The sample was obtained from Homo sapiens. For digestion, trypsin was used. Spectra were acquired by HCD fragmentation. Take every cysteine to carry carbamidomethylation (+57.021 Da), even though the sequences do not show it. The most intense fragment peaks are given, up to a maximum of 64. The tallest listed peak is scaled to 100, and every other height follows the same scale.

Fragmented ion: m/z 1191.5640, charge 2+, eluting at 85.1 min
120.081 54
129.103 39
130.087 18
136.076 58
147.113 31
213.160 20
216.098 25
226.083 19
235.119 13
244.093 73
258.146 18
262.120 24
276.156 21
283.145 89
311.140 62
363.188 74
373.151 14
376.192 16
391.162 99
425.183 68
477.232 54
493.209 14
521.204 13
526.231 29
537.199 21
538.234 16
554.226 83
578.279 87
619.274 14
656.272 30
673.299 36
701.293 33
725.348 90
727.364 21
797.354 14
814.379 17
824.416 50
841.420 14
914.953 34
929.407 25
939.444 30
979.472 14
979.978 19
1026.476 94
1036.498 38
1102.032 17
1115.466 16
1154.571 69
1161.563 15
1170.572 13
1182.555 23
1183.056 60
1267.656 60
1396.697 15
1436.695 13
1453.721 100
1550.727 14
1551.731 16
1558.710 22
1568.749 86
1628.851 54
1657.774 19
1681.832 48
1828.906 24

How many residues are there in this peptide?
20 residues long.

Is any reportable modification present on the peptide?
Nope.

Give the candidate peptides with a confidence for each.
1. YFNEFLDGELKSDVFTNSEK: firm, 99%

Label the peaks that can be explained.
ion	m/z
y(1)	147.113
y(2)	276.156
y(3)	363.188
y(4)	477.232
y(5)	578.279
y(6)	725.348
y(7)	824.416
y(8)	939.444
y(9)	1026.476
y(10)	1154.571
y(11)	1267.656
y(12)	1396.697
y(13)	1453.721
y(13)^2	727.364
y(14)	1568.749
y(15)	1681.832
y(15)^2	841.420
y(16)	1828.906
y(16)^2	914.953
y(17)^2	979.472
y(18)^2	1036.498
b(2)	311.140
b(3)	425.183
b(4)	554.226
b(5)	701.293
b(6)	814.379
b(7)	929.407
b(9)	1115.466
b(13)	1558.710
b(14)	1657.774
y(1)-H2O	129.103
y(1)-NH3	130.087
y(2)-H2O	258.146
y(13)-NH3	1436.695
y(14)-H2O	1550.727
y(14)-NH3	1551.731
b(4)-NH3	537.199
b(6)-NH3	797.354
a(2)	283.145
a(4)	526.231
a(5)	673.299
p-H2O^2	1182.555
p-NH3^2	1183.056
int(TN)	216.098
int(NE-H2O)	226.083
int(NE)	244.093
int(FN)	262.120
int(FNE-H2O)	373.151
int(FNE)	391.162
int(FNEF)	538.234
Imm-F	120.081
Imm-Y	136.076
y(17)^2 iso1	979.978